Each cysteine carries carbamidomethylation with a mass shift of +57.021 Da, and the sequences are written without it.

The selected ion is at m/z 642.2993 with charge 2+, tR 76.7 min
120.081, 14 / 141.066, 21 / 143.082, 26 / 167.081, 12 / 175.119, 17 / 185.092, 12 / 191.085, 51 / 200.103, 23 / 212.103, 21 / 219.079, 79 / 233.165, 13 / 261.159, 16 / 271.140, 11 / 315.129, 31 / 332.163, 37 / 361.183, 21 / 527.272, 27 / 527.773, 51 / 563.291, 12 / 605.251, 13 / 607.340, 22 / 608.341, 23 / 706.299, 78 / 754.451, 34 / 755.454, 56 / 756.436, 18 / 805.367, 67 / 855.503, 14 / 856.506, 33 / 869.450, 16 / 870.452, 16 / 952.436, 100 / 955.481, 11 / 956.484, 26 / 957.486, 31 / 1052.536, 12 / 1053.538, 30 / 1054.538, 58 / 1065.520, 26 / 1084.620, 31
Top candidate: SMIFVTEDGER - 99%
Calculated mass: 1282.5864 Da | Backbone bonds with an ion: 7 of 10 | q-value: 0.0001 | Stretches of unproven order: S1-M2, E7-D8, G9-E10
Peak assignments: 952.436 -> y8 | 219.079 -> b2 | 706.299 -> y6 | 805.367 -> y7 | 191.085 -> a2 | 332.163 -> b3 | 1065.520 -> y9 | 361.183 -> y3 | 175.119 -> y1 | 261.159 -> internal-IF | 120.081 -> immonium F | 605.251 -> y5 | 233.165 -> internal-IF-CO

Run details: Enzyme used for proteolysis: trypsin. The mass spectrometer used was Orbitrap Exploris 480, with HCD as the fragmentation method.